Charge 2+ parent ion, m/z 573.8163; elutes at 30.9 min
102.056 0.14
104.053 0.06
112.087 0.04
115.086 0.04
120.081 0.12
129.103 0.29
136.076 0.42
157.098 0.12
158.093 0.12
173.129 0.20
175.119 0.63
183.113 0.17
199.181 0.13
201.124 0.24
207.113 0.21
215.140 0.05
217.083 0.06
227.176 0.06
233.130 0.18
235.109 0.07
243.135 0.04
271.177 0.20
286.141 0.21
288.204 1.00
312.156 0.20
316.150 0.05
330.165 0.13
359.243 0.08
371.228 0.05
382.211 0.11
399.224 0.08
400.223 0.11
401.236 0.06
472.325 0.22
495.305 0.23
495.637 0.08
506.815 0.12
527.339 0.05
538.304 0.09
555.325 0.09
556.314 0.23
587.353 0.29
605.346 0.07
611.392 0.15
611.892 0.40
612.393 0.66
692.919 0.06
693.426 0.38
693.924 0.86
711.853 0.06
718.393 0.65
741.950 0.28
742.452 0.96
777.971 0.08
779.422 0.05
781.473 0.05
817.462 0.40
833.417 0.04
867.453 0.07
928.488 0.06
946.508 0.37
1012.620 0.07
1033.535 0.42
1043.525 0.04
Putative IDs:
- LSEVMDLAIR, 99%
Molecular formula: C49H87N13O16S; Bonds covered: 9 of 9
Labelled peaks:
mz,ion
175.119,y1
288.204,y2
359.243,y3
472.325,y4
587.353,y5
718.393,y6
817.462,y7
946.508,y8
1033.535,y9
201.124,b2
330.165,b3
158.093,y1-NH3
271.177,y2-NH3
928.488,y8-H2O
183.113,b2-H2O
312.156,b3-H2O
173.129,a2
217.083,int SE
316.150,int SEV
102.056,Imm-E
104.053,Imm-M
112.087,Imm-R-NH3

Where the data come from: This one is from Desulfofundulus sp. TPOSR. Conditions of this sample: strain: TPOSR (DSM 110707); genome: GCF_011393055.1; material: cells; treatment: lactate (20 mM) as electron donor; time: mid-exponential phase. Proteolysis was carried out with trypsin. The mass spectrometer used was Orbitrap Exploris 480, with HCD as the fragmentation method.